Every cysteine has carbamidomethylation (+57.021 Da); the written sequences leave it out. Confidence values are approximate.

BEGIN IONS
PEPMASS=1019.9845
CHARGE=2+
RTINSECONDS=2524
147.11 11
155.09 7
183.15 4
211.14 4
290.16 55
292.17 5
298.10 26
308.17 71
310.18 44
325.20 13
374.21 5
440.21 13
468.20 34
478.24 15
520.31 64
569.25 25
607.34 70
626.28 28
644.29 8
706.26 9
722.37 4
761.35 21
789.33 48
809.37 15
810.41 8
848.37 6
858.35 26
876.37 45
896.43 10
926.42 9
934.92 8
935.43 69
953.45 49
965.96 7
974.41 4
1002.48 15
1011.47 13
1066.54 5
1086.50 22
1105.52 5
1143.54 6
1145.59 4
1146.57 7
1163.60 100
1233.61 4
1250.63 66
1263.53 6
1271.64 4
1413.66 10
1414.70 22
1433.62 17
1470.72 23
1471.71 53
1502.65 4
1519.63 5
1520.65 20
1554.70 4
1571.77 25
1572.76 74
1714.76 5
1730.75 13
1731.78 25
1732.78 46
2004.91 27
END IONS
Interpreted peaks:
147.11: y1
310.18: y2
520.31: y4
607.34: y5
722.37: y6
896.43: y8
953.45: y9
1066.54: y10
1163.60: y11
1250.63: y12
1413.66: y13
1470.72: y14
1571.77: y15
1731.78: y16
934.92: y17²⁺
308.17: b3
468.20: b4
569.25: b5
626.28: b6
789.33: b7
876.37: b8
1086.50: b10
1143.54: b11
1519.63: b15
292.17: y2-H2O
935.43: y9-H2O
1145.59: y11-H2O
1146.57: y11-NH3
1233.61: y12-NH3
1714.76: y16-NH3
926.42: y17-NH3²⁺
290.16: b3-H2O
858.35: b8-H2O
440.21: a4
848.37: a8
1011.47: prec-NH3²⁺
183.15: internal PL-CO
211.14: internal PL
298.10: internal HC
374.21: internal PLY
1732.78: y16 isotope
Assignment: GIHCTGYSPLGSSDSPLYK, probability 99%
PTMs: only the fixed ones; Precursor mass error: +3.9 ppm; Explained intensity: 75%; Bonds covered: 15 of 18; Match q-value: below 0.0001; From protein: NADP-dependent oxidoreductase domain-containing protein (SMACR_01090, A0A8S8ZGU4); Protein positions: 220-238; Organism: Sordaria macrospora

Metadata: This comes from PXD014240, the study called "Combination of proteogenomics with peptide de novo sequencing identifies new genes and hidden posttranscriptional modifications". Sample organism: Sordaria macrospora. Recorded for this sample: strain: R19027 (wild type); genotype: wild type; genome: PRJNA391581; material: mycelium; time: 7 days; medium: BMM liquid medium; method: trypsin digestion, pH 8. The digestion used trypsin.